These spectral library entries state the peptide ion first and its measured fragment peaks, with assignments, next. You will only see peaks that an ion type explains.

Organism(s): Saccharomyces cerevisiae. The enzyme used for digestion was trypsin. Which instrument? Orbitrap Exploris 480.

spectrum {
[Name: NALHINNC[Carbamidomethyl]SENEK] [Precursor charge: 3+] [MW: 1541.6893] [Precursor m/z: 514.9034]
110.0712 (100) imm(H)
129.1024 (52) y1-H2O
133.0429 (48) imm(C(cam))
147.1126 (45) y1
158.0927 (45) a2
186.0874 (20) b2
251.1513 (42) LH internal
322.1895 (25) ALH internal
390.2009 (31) y3
436.2279 (21) b4
606.2671 (91) y5
622.7737 (26) y10++
994.3931 (28) y8
}
Estimated confidence: 0.99

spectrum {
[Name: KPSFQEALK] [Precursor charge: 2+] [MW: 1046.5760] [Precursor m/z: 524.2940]
101.0711 (11) imm(Q)
101.1076 (10) a1
120.0809 (10) imm(F)
129.1022 (52) y1-H2O
130.0858 (20) y1-NH3
147.1126 (30) y1
185.0920 (4) PS internal
209.1297 (4) b2-NH3
226.1552 (8) b2
260.1967 (5) y2
329.1456 (4) QEA internal
331.2320 (6) y3
515.2907 (10) prec-H2O++
515.7814 (12) prec-NH3++
588.3278 (7) y5
717.3543 (14) b6
735.4018 (12) y6
788.3922 (22) b7
822.4343 (44) y7
901.4757 (12) b8
919.4860 (100) y8
}
Estimated confidence: 0.99